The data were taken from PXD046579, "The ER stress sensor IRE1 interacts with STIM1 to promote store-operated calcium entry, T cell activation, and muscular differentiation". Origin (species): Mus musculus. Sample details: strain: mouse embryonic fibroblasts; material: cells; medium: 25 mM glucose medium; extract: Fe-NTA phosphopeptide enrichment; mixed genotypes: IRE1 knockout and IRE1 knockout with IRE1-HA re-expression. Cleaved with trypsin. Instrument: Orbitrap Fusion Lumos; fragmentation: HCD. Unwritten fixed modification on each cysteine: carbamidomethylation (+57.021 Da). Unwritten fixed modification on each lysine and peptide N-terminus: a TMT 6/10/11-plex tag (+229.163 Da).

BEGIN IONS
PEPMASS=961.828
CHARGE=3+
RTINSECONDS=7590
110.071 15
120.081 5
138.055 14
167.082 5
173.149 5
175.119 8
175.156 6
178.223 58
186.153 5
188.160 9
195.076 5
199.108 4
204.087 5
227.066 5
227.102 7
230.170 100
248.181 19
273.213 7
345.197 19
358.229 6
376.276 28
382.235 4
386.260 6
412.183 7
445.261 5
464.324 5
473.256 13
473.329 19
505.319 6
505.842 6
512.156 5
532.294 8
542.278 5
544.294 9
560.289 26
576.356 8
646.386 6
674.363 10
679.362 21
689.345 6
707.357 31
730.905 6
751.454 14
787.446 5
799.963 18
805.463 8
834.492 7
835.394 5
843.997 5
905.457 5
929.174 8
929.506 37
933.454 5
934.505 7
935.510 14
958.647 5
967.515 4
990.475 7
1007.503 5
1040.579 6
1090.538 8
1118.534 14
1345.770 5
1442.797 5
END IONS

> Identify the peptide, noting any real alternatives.
DQSFPEGQPS[Phospho]PLKETQAEK 99%

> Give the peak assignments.
120.08 -> Imm-F, 230.17 -> intact tag, 345.20 -> b1+, 376.28 -> y1+, 412.18 -> int(PEGQ), 445.26 -> a2+, 473.26 -> b2+, 505.32 -> y2+, 532.29 -> a3+, 542.28 -> b3-H2O+, 560.29 -> b3+, 576.36 -> y3+, 646.39 -> y7++, 679.36 -> a4+, 689.35 -> b4-H2O+, 707.36 -> b4+, 751.45 -> y9++, 787.45 -> y5-H2O+, 805.46 -> y5+, 834.49 -> y11-H3PO4++, 905.46 -> a6+, 929.17 -> p-H3PO4+++, 933.45 -> b6+, 934.51 -> y6+, 967.52 -> y13-NH3++, 990.48 -> b7+, 1090.54 -> b15++, 1118.53 -> b8+

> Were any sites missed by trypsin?
Cleavage was missed after K13, for a total of 1.